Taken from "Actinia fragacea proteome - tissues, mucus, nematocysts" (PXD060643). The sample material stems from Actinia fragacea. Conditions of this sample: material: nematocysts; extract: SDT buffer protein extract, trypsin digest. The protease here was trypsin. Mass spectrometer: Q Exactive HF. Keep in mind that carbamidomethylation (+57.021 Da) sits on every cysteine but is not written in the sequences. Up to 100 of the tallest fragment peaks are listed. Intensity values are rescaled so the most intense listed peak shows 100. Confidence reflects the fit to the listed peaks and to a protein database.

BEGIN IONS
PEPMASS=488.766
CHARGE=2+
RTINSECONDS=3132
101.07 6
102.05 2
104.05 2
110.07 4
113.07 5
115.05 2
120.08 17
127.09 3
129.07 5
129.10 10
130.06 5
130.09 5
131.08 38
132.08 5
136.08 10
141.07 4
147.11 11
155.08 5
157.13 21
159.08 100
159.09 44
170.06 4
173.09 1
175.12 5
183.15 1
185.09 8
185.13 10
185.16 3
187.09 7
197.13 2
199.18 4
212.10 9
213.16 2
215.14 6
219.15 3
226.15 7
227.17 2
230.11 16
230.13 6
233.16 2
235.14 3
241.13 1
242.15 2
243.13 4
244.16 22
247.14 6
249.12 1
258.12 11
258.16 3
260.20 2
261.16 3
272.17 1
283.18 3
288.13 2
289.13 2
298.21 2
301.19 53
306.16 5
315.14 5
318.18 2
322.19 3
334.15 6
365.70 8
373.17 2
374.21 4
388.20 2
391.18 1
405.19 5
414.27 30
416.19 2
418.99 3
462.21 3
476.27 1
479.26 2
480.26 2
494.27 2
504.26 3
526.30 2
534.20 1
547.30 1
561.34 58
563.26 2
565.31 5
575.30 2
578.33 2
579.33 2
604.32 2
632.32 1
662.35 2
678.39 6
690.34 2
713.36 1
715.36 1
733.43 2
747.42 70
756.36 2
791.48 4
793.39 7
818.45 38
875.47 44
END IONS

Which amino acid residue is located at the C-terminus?
The residue is lysine (K).

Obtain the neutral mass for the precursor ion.
975.517 Da, the result of (m/z minus 1.00728) times 2.

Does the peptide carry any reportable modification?
No, there is none to report.

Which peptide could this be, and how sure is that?
1. TGAWFLGPK (confidence 99%)

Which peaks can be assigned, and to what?
y1 +K 147.11; y2 +P 244.16; y3 +G 301.19; y4 +L 414.27; y5 +F 561.34; y6 +W 747.42; y6²⁺ 374.21; y7 +A 818.45; y8 +G 875.47; b2 +TG 159.08; b3 +A 230.11; b4 +W 416.19; b5 +F 563.26; y1-H2O 129.10; y1-NH3 130.09; y2-H2O 226.15; y3-H2O 283.18; y6-NH3²⁺ 365.70; b2-H2O 141.07; b3-H2O 212.10; b7-H2O 715.36; a2 131.08; a4 388.20; internal GA-CO 101.07; internal GP-CO 127.09; internal GA 129.07; internal GP 155.08; internal AW-CO 230.13; internal FL-CO 233.16; internal AW 258.12; internal FL 261.16; internal WF-CO 306.16; internal GAW 315.14; internal FLG 318.18; internal WF 334.15; internal AWF 405.19; internal GAWF 462.21; immonium F 120.08; immonium W 159.09

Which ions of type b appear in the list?
b2, b3, b4 and b5.